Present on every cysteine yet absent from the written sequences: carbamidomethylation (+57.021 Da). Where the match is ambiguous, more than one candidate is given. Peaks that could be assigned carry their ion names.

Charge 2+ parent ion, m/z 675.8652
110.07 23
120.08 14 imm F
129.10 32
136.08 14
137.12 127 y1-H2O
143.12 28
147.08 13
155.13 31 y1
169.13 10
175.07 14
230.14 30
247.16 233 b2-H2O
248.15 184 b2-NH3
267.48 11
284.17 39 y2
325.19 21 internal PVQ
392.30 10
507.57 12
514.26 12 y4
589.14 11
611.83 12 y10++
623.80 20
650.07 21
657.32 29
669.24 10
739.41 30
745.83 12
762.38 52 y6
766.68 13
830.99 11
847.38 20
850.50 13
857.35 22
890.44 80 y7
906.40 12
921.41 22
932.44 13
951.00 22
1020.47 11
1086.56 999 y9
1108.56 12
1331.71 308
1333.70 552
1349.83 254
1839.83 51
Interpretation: QK(+8)PVQTFTEEK(+8) (0.99)
Modified residues: a heavy SILAC label on K2 and a heavy SILAC label on K11
Theoretical neutral mass: 1349.7162 Da
Error: -0.2 ppm
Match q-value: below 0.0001
Protein: Tropomodulin-3 (TMOD3, Q9NYL9)
Measured neutral mass: 1349.716 Da
Stretches of unproven order: P3-V4, T6-F7, T8-E9

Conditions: Sample source (organism): Homo sapiens. Conditions of this sample: strain: Jurkat T cells with heavy-labelled Raji B cells; material: PD-1-OST affinity-purified complexes from cell lysate; extract: Strep-Tactin affinity purification. Digestion: trypsin. Instrument of acquisition: Orbitrap Fusion Lumos. Fragment m/z values are singly charged equivalents where a charge could be assigned, and as recorded otherwise.